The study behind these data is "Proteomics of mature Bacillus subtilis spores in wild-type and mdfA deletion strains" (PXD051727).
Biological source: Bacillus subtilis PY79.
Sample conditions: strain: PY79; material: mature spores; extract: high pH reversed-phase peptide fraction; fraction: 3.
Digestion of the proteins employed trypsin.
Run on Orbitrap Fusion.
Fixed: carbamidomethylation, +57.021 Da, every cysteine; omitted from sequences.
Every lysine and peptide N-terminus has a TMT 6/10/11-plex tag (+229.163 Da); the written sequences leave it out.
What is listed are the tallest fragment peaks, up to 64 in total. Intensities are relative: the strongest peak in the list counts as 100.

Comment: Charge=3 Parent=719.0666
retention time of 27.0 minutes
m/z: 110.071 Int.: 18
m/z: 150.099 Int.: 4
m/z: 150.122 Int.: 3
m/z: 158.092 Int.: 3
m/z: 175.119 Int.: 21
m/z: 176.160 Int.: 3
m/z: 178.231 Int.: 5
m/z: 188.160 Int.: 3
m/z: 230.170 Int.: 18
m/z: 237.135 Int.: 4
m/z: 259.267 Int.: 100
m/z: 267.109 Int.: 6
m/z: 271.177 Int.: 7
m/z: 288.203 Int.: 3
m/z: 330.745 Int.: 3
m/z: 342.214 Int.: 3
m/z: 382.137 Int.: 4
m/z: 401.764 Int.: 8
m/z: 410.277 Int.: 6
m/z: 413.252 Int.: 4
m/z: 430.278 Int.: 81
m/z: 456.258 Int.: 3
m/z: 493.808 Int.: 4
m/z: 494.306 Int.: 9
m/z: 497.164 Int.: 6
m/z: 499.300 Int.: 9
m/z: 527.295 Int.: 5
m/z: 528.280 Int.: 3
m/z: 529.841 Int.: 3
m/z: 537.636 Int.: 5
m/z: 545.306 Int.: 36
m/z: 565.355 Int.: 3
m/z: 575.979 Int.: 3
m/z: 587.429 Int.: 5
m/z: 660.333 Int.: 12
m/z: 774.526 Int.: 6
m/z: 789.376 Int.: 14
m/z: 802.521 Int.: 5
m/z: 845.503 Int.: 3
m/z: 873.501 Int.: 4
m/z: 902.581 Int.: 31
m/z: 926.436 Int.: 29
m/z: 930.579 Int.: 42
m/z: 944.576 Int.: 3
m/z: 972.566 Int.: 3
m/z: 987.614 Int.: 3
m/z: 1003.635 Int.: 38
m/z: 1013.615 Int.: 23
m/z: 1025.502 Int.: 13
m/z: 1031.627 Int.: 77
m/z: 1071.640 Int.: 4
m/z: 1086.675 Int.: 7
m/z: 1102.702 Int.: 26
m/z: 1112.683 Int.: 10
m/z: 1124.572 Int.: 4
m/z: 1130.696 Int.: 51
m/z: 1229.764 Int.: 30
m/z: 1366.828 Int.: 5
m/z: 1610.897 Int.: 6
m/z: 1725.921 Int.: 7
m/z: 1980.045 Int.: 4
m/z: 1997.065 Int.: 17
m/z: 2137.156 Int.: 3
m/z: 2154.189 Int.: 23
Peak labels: 110.071 Imm-H, 158.092 y1-NH3+, 175.119 y1+, 230.170 whole tag, 237.135 int(VH), 267.109 int(HE), 271.177 y2-NH3+, 288.203 y2+, 342.214 y3-NH3+, 382.137 int(HED), 401.764 b3++, 413.252 y4-NH3+, 430.278 y4+, 497.164 int(HEDN(+0.98)), 528.280 y5-NH3+, 545.306 y5+, 587.429 b1+, 660.333 y6+, 774.526 a3+, 789.376 y7+, 802.521 b3+, 902.581 a4+, 926.436 y8+, 930.579 b4+, 1003.635 a5+, 1013.615 b5-H2O+, 1025.502 y9+, 1031.627 b5+, 1102.702 a6+, 1112.683 b6-H2O+, 1124.572 y10+, 1130.696 b6+, 1229.764 b7+, 1366.828 b8+, 1610.897 b10+, 1725.921 b11+
Suggested sequence: KTNQTVVHEDN(+0.98)AAIR
Est. probability: 99%
PTMs: deamidation on N11
Elemental formula: C86[13C]8H157N25[15N]2O30
Bond coverage: 12 of 14
Protein match: Large ribosomal subunit protein uL30 (rpmD, P19947)
Protein's organism: Bacillus subtilis
Measured neutral mass: 2154.178 Da